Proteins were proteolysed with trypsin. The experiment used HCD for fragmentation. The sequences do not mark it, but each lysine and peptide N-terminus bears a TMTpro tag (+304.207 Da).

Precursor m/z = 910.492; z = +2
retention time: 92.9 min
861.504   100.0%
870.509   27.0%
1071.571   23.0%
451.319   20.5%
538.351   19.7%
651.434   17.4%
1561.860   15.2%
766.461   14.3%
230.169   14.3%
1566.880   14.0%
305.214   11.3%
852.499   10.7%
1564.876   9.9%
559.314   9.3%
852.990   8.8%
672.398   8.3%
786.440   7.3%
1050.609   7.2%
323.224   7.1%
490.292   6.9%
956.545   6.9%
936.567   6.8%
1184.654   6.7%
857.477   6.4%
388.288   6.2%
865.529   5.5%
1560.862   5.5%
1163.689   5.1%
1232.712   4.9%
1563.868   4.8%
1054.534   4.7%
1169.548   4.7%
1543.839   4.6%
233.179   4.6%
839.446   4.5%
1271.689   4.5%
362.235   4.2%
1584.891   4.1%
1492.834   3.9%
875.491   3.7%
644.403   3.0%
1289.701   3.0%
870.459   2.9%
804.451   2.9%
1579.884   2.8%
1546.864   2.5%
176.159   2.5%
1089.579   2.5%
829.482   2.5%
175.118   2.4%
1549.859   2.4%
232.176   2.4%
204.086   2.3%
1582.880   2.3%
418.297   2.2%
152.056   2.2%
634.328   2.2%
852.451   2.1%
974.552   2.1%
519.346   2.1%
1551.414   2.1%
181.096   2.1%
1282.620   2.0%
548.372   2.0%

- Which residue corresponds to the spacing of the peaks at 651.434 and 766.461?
  Subtraction gives 115.027, which matches the residue mass of aspartate (D) (115.027).

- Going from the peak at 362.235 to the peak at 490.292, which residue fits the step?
  Peak-to-peak difference 128.057; matches glutamine (Q), residue mass 128.059.

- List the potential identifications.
  GQS(ph)LNAVDISK - secure

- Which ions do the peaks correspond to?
  451.319 y1; 538.351 y2; 651.434 y3; 766.461 y4; 865.529 y5; 936.567 y6; 1050.609 y7; 1163.689 y8; 362.235 b1; 490.292 b2; 1169.548 b8; 1232.712 y9-H3PO4; 559.314 b3-H3PO4; 672.398 b4-H3PO4; 786.440 b5-H3PO4; 857.477 b6-H3PO4; 956.545 b7-H3PO4; 1071.571 b8-H3PO4; 1184.654 b9-H3PO4; 1271.689 b10-H3PO4; 861.504 precursor-H3PO4(2+); 305.214 whole tag

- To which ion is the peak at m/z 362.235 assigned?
  Ion: b1. m/z: 362.235. Corresponds to the first residue (G), charge 1+.

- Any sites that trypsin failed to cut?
  No site was missed.

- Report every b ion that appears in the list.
  b1, b2 and b8.

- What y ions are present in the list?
  y1, y2, y3, y4, y5, y6, y7 and y8.